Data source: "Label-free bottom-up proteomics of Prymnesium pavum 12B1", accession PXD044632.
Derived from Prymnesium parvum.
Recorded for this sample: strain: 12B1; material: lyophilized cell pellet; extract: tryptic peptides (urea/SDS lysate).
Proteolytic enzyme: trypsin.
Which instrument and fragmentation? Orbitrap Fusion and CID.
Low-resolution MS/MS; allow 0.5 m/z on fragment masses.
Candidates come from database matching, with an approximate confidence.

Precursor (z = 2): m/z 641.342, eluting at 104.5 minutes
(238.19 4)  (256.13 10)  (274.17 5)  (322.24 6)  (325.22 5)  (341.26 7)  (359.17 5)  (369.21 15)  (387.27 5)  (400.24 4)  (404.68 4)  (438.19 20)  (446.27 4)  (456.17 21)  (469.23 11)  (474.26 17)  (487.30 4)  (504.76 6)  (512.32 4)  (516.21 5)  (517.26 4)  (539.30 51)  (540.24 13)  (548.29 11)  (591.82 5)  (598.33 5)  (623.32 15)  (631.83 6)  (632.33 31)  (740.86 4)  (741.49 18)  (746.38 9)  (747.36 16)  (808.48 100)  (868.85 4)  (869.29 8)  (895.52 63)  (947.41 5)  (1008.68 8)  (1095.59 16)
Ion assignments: 322.24 y2, 469.23 y3, 598.33 y4, 808.48 y6, 404.68 y6^2, 895.52 y7, 1008.68 y8, 504.76 y8^2, 1095.59 y9, 548.29 y9^2, 591.82 y10^2, 274.17 b3, 387.27 b4, 474.26 b5, 539.30 y9-H2O^2, 256.13 b3-H2O, 369.21 b4-H2O, 456.17 b5-H2O, 359.17 a4, 446.27 a5, 632.33 parent-H2O^2
Leading candidate: VSSLSPIEFFR
Est. probability: 0.99
Runners-up: none found
Modified residues: none
Chemical formula: C60H92N14O17
Bonds covered: 8 of 10
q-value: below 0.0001
Protein: EF-hand domain-containing protein (AB1Y20_011141, A0AB34IL00)
Organism: Prymnesium parvum
Precursor neutral mass: 1280.669 Da
Order not shown by the fragments: P6-I7, F10-R11